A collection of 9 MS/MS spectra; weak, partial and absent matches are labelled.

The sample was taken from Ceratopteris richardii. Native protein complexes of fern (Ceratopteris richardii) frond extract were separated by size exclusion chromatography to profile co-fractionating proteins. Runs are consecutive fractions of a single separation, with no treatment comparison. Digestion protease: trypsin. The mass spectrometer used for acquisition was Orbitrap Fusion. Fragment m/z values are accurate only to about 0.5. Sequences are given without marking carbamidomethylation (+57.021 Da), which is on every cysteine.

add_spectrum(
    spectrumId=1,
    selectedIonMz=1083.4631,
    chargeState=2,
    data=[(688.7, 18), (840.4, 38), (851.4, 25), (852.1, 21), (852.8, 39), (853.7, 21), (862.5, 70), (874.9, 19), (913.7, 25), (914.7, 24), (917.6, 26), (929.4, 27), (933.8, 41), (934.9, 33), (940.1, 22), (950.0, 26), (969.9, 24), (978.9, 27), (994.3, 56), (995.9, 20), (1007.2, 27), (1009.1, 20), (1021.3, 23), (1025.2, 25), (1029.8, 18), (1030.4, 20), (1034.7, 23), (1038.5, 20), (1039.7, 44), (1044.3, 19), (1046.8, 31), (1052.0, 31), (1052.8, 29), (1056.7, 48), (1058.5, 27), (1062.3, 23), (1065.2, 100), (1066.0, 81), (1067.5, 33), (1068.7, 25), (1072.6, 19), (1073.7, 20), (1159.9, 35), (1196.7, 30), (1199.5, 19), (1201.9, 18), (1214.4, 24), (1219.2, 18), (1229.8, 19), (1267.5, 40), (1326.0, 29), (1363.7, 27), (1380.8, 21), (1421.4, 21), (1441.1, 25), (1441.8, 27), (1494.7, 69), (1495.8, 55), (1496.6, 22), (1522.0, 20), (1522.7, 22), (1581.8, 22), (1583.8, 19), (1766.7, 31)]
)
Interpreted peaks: none
Likeliest peptide: no confident match
Observed mass: 2164.912 Da

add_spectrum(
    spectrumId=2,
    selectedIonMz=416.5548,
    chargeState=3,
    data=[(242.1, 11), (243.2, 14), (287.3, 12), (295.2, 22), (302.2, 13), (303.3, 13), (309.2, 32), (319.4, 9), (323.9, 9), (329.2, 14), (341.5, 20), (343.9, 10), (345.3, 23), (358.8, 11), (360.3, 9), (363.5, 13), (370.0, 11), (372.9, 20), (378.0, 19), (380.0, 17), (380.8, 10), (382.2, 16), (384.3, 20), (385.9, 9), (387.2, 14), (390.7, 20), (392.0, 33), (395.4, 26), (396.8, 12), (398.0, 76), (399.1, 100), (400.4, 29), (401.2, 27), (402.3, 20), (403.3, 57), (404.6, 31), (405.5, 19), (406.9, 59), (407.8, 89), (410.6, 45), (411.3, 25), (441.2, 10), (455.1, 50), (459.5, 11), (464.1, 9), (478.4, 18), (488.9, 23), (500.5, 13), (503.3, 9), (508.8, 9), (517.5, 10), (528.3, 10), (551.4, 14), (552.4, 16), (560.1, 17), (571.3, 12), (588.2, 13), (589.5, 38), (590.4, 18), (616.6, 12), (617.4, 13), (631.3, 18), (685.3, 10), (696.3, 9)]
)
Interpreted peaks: none
Likeliest peptide: none found
Observed mass: 1246.643 Da

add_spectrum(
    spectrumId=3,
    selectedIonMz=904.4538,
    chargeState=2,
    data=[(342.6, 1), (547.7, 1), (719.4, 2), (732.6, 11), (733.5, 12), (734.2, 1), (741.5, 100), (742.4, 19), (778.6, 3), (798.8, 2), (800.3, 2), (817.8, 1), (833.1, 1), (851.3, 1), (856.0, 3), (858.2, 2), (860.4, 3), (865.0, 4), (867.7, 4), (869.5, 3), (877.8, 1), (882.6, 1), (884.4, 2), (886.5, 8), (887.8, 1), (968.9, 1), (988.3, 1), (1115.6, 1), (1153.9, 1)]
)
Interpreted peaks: none
Likeliest peptide: no peptide assigned
Observed mass: 1806.893 Da

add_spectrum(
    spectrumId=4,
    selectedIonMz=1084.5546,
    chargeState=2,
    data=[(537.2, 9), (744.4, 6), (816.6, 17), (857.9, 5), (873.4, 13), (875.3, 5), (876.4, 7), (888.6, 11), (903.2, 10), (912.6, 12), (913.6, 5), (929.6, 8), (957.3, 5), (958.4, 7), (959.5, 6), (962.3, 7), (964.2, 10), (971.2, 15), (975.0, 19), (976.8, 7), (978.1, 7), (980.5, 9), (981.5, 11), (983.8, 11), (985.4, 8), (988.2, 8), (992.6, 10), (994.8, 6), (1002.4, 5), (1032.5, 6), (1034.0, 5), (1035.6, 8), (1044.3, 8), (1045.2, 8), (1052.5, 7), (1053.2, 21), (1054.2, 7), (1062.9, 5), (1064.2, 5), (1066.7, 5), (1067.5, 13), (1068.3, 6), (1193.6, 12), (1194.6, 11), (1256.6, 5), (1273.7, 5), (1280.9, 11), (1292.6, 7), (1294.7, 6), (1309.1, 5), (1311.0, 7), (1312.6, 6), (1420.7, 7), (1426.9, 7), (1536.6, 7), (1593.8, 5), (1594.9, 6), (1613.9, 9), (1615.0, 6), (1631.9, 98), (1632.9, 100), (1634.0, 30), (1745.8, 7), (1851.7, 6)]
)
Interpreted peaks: y16^2 992.6, b14 1593.8, y16-H2O^2 983.8, y7 or b8 888.6, y10 or b11 1280.9, b14+i 1594.9
Likeliest peptide: ALRAEESMHRVEAIQHYK (60%)
Observed mass: 2167.095 Da

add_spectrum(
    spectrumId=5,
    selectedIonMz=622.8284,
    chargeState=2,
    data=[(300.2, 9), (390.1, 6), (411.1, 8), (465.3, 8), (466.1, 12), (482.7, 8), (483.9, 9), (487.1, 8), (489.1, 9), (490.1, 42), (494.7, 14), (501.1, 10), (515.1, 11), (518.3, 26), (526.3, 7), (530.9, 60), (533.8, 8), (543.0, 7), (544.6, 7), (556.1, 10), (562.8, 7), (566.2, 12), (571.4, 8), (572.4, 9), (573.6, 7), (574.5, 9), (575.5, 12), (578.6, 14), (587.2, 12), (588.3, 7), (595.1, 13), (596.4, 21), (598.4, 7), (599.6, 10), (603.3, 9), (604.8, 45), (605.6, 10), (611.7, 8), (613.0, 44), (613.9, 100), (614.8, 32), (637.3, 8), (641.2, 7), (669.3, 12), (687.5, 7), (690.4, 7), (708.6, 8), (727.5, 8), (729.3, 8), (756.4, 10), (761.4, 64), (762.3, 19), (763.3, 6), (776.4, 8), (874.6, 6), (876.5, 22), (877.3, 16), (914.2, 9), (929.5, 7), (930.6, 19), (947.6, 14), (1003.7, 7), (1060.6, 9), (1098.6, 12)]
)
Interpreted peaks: y3 390.1, y4 518.3, y7 761.4, y8 876.5, y9 947.6, y10 1060.6, y10^2 530.9, b8 727.5, b11 1098.6, y9-H2O 929.5, prec-H2O^2 613.9, y7+i 762.3, y8+i 877.3
Likeliest peptide: ALLADGADKNEK (98%)
Modifications: none; Explained intensity: 38%; Protein's organism: Ceratopteris richardii; Observed mass: 1243.642 Da

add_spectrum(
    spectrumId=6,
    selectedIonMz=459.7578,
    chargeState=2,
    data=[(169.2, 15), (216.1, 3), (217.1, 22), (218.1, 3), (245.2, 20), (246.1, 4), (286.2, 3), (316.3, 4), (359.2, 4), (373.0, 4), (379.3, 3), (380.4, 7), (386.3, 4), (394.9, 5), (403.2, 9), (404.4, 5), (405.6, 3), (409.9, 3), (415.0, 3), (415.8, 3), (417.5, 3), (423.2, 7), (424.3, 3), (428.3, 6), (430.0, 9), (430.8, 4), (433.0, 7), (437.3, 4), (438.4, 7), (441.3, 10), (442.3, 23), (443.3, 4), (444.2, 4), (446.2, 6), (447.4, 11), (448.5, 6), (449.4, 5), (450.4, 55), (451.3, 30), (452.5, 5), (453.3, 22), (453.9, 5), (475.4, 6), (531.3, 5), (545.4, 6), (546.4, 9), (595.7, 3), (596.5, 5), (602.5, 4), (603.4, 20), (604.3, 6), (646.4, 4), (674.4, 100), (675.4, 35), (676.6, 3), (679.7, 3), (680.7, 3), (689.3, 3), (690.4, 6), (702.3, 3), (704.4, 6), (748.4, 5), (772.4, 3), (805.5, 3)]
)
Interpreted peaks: y5 475.4, y6 546.4, y7 603.4, y8 674.4, y9 805.5, y9^2 403.2, b2 245.2, b3 316.3, b5 444.2, b9 772.4, a2 217.1, prec-H2O^2 450.4, y7+i 604.3, y8+i 675.4
Likeliest peptide: LMAGAAGTVK (98%)
Modifications: none; Explained intensity: 49%; Protein's organism: Ceratopteris richardii; Observed mass: 917.501 Da

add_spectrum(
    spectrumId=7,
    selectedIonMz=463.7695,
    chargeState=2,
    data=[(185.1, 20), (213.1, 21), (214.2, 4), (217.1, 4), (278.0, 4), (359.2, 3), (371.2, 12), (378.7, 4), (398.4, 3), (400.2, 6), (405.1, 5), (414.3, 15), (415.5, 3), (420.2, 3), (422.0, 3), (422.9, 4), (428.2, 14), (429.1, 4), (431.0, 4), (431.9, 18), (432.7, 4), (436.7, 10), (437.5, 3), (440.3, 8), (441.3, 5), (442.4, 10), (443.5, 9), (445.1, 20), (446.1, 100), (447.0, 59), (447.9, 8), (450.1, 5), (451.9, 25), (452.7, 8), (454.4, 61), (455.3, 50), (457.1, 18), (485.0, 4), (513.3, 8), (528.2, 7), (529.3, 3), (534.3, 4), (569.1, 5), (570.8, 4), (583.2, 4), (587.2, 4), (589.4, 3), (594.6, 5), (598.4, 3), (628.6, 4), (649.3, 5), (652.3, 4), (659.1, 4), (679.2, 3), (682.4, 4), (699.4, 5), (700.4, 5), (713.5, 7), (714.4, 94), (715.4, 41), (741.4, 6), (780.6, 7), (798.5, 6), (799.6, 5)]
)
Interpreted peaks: none
Likeliest peptide: no peptide assigned
Observed mass: 925.524 Da

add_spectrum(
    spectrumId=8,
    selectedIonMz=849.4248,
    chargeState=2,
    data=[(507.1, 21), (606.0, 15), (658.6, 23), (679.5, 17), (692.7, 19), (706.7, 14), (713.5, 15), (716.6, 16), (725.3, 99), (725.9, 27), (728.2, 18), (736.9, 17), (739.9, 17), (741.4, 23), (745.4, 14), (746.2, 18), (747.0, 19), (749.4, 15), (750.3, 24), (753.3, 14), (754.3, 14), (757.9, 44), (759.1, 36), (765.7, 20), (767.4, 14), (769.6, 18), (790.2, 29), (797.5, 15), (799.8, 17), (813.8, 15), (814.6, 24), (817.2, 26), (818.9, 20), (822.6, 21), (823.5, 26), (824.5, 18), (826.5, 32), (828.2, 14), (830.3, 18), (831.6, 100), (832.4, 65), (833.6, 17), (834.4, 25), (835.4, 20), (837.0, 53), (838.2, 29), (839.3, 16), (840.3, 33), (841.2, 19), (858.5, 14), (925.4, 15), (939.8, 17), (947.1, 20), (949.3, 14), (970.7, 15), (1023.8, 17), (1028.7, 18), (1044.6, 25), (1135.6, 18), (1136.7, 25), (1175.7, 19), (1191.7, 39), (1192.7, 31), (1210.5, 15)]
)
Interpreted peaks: none
Likeliest peptide: none found
Observed mass: 1696.835 Da

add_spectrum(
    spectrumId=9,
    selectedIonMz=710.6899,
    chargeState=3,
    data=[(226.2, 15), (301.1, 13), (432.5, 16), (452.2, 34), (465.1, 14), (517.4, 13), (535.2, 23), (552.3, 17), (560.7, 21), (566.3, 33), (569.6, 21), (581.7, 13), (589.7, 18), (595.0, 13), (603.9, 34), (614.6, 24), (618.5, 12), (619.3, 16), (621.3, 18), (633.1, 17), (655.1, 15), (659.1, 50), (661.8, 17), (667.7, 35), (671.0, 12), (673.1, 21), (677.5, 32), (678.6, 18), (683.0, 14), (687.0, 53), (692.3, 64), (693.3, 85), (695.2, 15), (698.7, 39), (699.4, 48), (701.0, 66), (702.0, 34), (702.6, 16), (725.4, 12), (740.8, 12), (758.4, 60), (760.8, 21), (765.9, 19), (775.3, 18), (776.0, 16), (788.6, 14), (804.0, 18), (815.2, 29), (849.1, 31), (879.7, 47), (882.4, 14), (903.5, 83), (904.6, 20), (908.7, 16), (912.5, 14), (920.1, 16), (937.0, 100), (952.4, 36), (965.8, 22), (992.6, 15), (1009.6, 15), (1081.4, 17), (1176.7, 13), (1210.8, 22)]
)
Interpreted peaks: y5 535.2, y9 903.5, y9^2 452.2, y11^2 566.3, y13^2 659.1, y15^2 758.4, y16^2 815.2, y17^2 879.7, y18^2 937.0, y19^3 667.7, b11^2 614.6, b13^2 698.7, b17-H2O^2 882.4, y9+i 904.6
Likeliest peptide: EKDELAQGEVKPAAEADTTK (98%)
Modifications: none; Explained intensity: 34%; Protein's organism: Ceratopteris richardii; Observed mass: 2129.048 Da